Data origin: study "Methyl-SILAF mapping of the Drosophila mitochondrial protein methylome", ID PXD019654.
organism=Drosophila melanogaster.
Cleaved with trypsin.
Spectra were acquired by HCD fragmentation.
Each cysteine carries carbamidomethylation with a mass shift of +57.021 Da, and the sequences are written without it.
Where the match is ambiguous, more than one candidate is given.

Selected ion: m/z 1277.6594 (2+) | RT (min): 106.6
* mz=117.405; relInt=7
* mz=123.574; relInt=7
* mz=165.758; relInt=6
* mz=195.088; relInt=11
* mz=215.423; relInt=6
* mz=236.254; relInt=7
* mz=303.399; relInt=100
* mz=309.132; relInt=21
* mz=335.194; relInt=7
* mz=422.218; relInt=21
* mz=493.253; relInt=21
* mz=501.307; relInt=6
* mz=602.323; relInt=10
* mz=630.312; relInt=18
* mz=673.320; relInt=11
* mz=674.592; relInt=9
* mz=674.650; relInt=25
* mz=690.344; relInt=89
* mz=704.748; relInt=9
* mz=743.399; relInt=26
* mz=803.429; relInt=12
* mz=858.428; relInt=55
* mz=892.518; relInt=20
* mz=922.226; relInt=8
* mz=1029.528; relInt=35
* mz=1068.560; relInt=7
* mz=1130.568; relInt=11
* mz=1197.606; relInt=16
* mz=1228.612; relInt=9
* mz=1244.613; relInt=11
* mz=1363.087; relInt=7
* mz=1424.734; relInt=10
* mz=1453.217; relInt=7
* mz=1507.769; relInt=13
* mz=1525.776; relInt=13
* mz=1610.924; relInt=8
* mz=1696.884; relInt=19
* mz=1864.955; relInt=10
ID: GHNIAHLDPLEINTPELPGNSSTK [99%]
Molecular formula: C110H176N32O38; Monoisotopic mass: 2553.2823 Da; Protein match: 2-oxoglutarate dehydrogenase, mitochondrial (Ogdh1, A8JNU6); Taxon: Drosophila melanogaster; Order not shown by the fragments: G1-H2, P9-L10, P15-E16, P18-S21, S22-K24
Peak identities: 195.088 -> b2, 309.132 -> b3, 335.194 -> y3, 422.218 -> b4, 493.253 -> b5, 630.312 -> b6, 673.320 -> y7-NH3, 690.344 -> y7, 743.399 -> b7, 803.429 -> y8, 858.428 -> b8, 1029.528 -> y10, 1068.560 -> b10, 1130.568 -> y11, 1197.606 -> b11, 1244.613 -> y12, 1424.734 -> b13, 1507.769 -> b14-H2O, 1525.776 -> b14, 1696.884 -> y16, 1864.955 -> b17